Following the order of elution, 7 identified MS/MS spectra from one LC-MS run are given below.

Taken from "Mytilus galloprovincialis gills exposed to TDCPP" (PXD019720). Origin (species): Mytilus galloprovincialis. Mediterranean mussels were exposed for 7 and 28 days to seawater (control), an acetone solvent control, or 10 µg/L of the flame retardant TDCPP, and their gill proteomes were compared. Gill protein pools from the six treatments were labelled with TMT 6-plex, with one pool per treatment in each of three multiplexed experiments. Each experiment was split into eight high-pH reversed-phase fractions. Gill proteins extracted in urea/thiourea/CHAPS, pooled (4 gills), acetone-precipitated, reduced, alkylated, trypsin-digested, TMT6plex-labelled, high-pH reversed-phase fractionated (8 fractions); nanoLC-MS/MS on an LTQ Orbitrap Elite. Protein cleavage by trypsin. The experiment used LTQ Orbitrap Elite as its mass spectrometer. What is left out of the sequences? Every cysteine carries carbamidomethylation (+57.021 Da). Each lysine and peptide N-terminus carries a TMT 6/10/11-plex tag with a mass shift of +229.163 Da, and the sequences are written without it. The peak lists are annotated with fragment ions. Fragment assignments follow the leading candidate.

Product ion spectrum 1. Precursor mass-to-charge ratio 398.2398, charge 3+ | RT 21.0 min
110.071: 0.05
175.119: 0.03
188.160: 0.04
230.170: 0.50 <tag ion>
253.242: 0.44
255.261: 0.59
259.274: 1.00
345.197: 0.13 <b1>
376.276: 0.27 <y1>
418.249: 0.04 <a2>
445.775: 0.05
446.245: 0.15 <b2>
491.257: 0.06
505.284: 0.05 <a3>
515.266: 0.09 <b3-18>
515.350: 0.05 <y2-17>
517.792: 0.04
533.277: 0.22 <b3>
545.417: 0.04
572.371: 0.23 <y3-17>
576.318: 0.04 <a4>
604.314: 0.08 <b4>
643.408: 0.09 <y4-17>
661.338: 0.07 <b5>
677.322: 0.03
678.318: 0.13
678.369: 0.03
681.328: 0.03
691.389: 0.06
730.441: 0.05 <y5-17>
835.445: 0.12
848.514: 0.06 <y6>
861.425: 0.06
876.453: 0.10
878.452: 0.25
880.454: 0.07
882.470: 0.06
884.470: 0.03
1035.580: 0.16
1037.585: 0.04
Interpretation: DTSAGRK (confidence 0.98)

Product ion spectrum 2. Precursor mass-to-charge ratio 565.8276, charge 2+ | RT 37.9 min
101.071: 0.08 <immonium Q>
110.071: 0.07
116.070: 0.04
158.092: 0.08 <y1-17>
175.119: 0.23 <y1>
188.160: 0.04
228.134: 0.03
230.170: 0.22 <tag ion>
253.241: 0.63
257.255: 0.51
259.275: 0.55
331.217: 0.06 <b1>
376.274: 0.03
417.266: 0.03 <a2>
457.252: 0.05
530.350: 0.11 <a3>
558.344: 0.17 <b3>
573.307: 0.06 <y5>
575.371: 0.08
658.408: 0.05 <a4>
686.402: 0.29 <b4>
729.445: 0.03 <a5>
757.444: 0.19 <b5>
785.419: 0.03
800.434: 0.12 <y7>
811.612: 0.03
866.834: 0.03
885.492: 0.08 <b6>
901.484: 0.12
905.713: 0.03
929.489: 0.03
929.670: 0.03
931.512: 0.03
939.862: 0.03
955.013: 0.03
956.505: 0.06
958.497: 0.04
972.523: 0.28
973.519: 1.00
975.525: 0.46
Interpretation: TNLQAQAR (confidence 0.99)

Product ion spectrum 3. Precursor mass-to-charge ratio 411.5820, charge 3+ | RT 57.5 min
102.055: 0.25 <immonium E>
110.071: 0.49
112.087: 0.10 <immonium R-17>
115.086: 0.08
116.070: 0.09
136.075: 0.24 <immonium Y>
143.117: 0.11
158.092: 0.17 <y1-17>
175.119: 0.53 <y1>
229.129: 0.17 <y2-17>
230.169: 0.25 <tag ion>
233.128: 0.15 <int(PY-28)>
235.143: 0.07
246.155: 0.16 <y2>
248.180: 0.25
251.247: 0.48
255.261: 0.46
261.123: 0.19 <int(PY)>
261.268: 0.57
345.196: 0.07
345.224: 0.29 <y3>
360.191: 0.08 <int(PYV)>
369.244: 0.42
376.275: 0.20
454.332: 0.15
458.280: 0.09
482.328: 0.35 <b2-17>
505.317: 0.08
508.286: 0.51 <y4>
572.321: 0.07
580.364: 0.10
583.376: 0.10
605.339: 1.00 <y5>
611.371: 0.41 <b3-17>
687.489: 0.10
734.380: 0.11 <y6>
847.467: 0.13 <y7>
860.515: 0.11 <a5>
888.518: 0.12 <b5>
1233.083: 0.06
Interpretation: RLEPYVAR (confidence 0.99)

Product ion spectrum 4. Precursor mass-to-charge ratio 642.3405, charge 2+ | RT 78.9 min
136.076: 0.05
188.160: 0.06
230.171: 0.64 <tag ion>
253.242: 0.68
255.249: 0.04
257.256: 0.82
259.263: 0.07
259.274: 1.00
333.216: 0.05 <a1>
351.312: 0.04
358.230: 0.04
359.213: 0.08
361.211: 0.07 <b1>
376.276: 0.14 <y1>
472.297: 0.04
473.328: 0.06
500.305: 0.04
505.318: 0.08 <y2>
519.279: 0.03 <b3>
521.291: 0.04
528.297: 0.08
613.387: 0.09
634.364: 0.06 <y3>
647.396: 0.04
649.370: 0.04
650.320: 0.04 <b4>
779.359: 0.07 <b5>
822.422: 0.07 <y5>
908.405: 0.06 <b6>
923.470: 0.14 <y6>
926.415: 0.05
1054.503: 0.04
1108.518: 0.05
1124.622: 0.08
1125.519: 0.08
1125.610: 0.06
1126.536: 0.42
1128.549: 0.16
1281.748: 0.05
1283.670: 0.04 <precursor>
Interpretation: MTGMEEK (confidence 0.90)

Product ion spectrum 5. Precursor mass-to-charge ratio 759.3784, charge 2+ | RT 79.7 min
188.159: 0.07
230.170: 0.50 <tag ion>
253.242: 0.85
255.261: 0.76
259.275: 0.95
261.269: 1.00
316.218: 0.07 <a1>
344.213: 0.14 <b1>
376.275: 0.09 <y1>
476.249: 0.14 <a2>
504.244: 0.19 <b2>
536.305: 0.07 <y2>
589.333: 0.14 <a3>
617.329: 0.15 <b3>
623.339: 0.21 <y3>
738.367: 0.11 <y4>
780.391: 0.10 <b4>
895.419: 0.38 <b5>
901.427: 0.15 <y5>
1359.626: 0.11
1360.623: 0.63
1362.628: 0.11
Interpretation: NCLYDSCK (confidence 0.99)

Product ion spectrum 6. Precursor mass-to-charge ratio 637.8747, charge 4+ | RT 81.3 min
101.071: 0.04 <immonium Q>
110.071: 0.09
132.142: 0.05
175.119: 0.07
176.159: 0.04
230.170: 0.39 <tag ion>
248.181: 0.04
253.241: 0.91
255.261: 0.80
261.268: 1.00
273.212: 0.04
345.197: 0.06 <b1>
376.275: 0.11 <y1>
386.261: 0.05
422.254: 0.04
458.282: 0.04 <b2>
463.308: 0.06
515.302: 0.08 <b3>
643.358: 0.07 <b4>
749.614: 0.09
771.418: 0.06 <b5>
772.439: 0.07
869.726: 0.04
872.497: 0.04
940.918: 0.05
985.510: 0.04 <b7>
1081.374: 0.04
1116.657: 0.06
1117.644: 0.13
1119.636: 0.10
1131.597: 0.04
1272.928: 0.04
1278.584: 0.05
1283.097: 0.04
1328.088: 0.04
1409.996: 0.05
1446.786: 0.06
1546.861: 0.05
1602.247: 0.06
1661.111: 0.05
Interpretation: DLGQQVDQKEDTKK (confidence 0.90)

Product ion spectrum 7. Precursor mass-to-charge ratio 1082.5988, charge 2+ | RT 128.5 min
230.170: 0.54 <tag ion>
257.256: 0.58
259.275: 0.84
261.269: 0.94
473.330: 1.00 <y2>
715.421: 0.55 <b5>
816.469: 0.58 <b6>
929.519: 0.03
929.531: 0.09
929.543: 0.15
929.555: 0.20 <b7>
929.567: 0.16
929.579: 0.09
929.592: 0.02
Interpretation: GVTVETITPGDGATYPK (confidence 0.90)